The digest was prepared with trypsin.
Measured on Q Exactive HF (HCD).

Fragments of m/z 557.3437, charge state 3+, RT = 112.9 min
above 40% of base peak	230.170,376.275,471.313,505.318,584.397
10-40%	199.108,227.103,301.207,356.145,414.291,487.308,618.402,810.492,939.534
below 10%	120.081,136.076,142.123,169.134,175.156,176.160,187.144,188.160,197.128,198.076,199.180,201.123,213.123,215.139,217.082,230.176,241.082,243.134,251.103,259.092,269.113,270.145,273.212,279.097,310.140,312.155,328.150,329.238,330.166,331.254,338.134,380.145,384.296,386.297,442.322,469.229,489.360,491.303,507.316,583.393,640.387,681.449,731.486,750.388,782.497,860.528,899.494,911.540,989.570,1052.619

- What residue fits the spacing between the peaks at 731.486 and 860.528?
  Here the gap is 129.042, a match for glutamate (E) with its residue mass of 129.043.

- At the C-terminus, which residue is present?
  Lysine, i.e. K.

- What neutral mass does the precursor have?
  1669.009 Da = 3 × (m/z − 1.00728).

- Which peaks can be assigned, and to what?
  199.11 -> internal PE-CO; 215.14 -> internal EL-CO; 227.10 -> internal PE; 230.17 -> tag ion; 241.08 -> internal EE-H2O; 243.13 -> internal EL; 259.09 -> internal EE; 273.21 -> a1; 301.21 -> b1; 338.13 -> internal PEE-H2O; 356.15 -> internal PEE; 376.28 -> y1; 386.30 -> a2; 414.29 -> b2; 469.23 -> internal LPEE; 471.31 -> b3; 487.31 -> y2-H2O; 505.32 -> y2; 584.40 -> b4; 618.40 -> y3; 681.45 -> b5; 731.49 -> y4; 782.50 -> a6; 810.49 -> b6; 860.53 -> y5; 911.54 -> a7; 939.53 -> b7; 989.57 -> y6; 1052.62 -> b8

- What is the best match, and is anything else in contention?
  [TMT6plex]-AIGLPEELIQ[Deamidated]K[TMT6plex], secure, 99%

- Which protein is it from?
  Fatty acid-binding protein, liver (FABP1, P07148), residues 21 to 31.

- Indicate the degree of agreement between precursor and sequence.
  Compared with the calculated m/z (557.3429), the error amounts to +1.5 ppm.